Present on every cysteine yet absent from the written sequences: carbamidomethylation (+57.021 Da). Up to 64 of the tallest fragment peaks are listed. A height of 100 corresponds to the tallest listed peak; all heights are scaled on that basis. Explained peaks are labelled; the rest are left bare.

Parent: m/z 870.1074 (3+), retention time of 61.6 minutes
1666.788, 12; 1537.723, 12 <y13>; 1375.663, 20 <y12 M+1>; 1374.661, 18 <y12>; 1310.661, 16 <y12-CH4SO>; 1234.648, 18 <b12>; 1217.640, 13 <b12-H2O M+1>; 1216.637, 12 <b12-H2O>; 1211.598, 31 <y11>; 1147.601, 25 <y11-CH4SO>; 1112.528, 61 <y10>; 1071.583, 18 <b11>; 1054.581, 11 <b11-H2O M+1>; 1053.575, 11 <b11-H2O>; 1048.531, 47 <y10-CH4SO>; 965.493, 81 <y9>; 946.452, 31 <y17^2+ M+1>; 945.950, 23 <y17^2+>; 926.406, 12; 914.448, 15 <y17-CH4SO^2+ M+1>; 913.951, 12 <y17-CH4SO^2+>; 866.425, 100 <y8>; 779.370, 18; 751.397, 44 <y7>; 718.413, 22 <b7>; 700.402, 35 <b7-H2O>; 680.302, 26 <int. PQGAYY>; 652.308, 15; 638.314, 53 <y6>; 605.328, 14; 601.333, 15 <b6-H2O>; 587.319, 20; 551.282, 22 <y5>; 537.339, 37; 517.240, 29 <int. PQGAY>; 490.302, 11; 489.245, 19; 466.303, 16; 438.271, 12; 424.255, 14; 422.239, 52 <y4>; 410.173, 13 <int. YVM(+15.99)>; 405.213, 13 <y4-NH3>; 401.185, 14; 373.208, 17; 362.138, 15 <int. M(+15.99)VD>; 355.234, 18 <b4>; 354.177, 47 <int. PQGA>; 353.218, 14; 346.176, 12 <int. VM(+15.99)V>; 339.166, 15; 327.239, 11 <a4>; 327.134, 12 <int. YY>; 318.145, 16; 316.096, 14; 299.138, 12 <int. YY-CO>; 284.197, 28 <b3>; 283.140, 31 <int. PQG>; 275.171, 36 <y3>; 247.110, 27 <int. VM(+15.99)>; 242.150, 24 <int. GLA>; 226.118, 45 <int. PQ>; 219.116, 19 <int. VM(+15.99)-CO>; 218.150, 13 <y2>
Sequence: LGLAYTVPQGAYYVM(+15.99)VDISEFGAK
Estimated confidence: confident, 99%
Runners-up: none close
Modifications: oxidation on M15
Chemical formula: C121H182N26O36S
Share of listed intensity explained: 81%
Bonds covered: 15 of 23
Protein: Aminotransferase (Cthe_2793, A3DJ63)
Protein positions: 305-328
Organism: Acetivibrio thermocellus
Neutral mass: 2607.300 Da

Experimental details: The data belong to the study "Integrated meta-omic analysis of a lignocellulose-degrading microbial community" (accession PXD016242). Sample conditions: organism: SEM1b microbial consortium (Ruminiclostridium thermocellum, Coprothermobacter proteolyticus, Methanothermobacter thermautotrophicus and others); material: cells from culture; medium: spruce cellulose medium; time: 23 h. The peptides result from digestion with trypsin. Tandem mass spectra were obtained on Q Exactive by means of HCD fragmentation.